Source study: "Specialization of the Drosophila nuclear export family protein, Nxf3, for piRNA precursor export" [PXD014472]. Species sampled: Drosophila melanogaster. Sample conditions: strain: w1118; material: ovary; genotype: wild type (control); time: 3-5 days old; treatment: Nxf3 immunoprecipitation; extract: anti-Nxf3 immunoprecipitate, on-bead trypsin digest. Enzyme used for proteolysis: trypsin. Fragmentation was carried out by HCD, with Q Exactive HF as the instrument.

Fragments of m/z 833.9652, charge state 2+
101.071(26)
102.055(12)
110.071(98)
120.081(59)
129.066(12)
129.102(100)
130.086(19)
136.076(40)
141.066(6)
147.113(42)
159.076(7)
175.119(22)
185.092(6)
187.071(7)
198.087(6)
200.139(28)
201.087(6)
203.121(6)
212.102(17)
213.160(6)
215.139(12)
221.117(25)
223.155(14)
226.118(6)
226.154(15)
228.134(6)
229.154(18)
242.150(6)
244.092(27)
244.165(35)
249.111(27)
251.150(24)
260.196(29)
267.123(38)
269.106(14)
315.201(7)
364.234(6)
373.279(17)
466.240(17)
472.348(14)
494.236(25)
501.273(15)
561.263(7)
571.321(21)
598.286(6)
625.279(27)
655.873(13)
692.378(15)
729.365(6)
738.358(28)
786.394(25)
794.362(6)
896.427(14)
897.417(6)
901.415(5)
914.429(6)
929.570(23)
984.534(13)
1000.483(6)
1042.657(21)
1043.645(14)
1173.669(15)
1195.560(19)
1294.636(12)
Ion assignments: y(1) (147.113), y(2) (260.196), y(3) (373.279), y(4) (472.348), y(9) (929.570), y(10) (1042.657), y(11) (1173.669), y(12)^2+ (655.873), b(3) (244.092), b(5) (494.236), b(6) (625.279), b(7) (738.358), b(9) (896.427), b(12) (1195.560), b(12)^2+ (598.286), b(13) (1294.636), y(1)-H2O (129.102), y(1)-NH3 (130.086), a(5) (466.240), int(GAL) (242.150), immonium H (110.071)
Candidates:
1) DGALHMIGTLADVLLK - 0.99
Chemical formula: C74H127N19O22S; Mass error: +2.1 ppm; Matched intensity: 46%; Backbone bonds with an ion: 10 of 15; Source protein: GH01576p (msk, Q86NK4); Position in protein: 432-447; Protein's organism: Drosophila melanogaster; Observed mass: 1665.916 Da